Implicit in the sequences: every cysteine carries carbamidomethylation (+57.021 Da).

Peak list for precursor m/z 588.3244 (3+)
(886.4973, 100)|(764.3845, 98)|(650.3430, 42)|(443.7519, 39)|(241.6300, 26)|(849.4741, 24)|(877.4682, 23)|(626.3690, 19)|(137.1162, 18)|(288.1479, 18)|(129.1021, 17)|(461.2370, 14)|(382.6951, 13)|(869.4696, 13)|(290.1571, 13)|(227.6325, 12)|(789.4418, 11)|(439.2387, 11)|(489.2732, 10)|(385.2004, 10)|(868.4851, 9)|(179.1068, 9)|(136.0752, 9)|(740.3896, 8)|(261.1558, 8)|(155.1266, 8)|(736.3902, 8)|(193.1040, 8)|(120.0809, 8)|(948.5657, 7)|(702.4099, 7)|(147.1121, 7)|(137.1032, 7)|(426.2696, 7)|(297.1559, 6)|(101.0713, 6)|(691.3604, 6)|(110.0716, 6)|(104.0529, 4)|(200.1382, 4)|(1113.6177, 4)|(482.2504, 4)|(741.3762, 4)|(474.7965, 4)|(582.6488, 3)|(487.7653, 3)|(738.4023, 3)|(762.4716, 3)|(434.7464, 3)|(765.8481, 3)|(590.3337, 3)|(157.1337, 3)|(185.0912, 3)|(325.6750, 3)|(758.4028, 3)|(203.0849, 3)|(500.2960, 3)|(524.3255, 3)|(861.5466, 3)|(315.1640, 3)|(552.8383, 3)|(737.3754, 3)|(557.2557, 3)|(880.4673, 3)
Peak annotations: 104.0529 immonium M, 129.1021 y1-H2O, 147.1121 y1, 185.0912 internal-PS, 193.1040 b3^2, 200.1382 internal-KA, 241.6300 b4^2, 261.1558 y2, 288.1479 b2, 290.1571 b5^2, 325.6750 b6^2, 382.6951 b7^2, 385.2004 b3, 426.2696 internal-PSLK, 434.7464 y8-H2O^2, 439.2387 b8^2, 443.7519 y8^2, 461.2370 y4, 482.2504 b4, 487.7653 b9^2, 500.2960 y9^2, 582.6488 prec-NH3^3, 650.3430 b6, 702.4099 y6, 736.3902 a7, 764.3845 b7, 789.4418 y7, 849.4741 a8, 868.4851 y8-H2O, 869.4696 y8-NH3, 877.4682 b8, 886.4973 y8, 1113.6177 y10
Candidates:
1. RMPPPANLPSLKAENK: near certain, 99%
Elemental formula: C77H131N23O22S
Error: -2.6 ppm
Explained intensity: 75%
Bonds covered: 12 of 15

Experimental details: Sampled organism(s): Homo sapiens. Conditions of this sample: extract: whole proteome; method: triplex SILAC (light/medium/heavy), basic reversed-phase fractionation, Q Exactive; silac mix: light lenalidomide 1 uM, medium lenalidomide 10 uM, heavy DMSO; fraction: 08. The protease here was trypsin. Fragmentation was done with HCD.